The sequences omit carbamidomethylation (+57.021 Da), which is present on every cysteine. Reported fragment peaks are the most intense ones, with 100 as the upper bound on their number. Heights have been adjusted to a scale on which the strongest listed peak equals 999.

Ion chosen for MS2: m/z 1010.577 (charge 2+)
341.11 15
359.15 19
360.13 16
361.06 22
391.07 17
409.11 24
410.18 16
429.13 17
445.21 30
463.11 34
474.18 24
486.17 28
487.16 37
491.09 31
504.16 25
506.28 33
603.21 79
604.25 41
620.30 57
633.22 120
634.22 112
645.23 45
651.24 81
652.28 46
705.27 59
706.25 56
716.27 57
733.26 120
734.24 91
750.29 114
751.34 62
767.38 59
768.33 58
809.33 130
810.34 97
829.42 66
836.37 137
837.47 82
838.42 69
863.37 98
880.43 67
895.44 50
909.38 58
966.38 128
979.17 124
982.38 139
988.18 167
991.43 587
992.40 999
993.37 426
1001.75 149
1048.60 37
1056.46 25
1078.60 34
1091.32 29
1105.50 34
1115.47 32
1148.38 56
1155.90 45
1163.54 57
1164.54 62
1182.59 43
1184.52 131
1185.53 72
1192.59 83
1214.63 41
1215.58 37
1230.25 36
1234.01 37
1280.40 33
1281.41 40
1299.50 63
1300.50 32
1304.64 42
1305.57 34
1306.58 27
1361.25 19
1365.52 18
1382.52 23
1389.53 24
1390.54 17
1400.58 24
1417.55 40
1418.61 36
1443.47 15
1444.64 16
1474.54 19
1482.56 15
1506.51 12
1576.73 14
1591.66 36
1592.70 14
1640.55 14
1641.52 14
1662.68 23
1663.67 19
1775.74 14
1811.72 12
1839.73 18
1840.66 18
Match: NILAFR[+6.0201]DQNILLGTTYR[+6.0201]
Confidence: likely
Competing matches: -
Precursor neutral mass: 2019.139 Da
What each peak is:
* 445.21 = y3
* 603.21 = y5
* 716.27 = y6
* 829.42 = y7
* 1056.46 = y9
* 1184.52 = y10
* 1299.50 = y11
* 836.37 = b7
* 1078.60 = b9
* 1304.64 = b11
* 1417.55 = b12
* 1400.58 = b12-NH3
* 1163.54 = a10
* 1001.75 = precursor-H2O++
* 604.25 = y5 isotope
* 837.47 = b7 isotope
* 1185.53 = y10 isotope
* 1300.50 = y11 isotope
* 1305.57 = b11 isotope
* 1418.61 = b12 isotope

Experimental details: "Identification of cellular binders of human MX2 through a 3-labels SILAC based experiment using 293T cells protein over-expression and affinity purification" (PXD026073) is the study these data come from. Species sampled: Homo sapiens. The peptides come from proteins digested with trypsin. Source instrument: LTQ Orbitrap Velos. Fragment tolerance: 0.5 m/z.